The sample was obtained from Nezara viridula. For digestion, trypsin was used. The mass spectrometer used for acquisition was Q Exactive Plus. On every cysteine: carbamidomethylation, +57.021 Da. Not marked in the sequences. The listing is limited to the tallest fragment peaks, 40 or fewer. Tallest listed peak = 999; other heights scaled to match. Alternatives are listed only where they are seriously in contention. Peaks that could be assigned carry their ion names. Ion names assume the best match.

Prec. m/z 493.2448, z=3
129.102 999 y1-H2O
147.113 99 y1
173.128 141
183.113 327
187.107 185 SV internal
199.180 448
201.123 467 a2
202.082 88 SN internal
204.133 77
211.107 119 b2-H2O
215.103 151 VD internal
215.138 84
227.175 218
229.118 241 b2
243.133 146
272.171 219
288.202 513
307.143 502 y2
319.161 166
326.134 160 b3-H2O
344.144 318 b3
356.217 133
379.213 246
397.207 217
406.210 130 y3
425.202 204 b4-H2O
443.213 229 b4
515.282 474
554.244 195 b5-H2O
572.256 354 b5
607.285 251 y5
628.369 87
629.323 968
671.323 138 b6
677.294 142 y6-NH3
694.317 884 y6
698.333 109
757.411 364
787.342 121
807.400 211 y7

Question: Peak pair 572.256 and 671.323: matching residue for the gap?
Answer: It works out to 99.067, which fits valine (V) (residue mass 99.068).

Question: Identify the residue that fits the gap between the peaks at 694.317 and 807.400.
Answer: The peaks are 113.083 apart, matching leucine or isoleucine (L/I) with residue mass 113.084.

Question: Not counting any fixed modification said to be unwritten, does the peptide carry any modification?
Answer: No modification to report.

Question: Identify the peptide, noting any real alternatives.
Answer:
1. EVDVEVISNSVCK	99%

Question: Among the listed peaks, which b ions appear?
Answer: b2, b3, b4, b5 and b6.

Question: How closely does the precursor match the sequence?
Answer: Theoretical m/z 493.2449; mass error -0.3 ppm.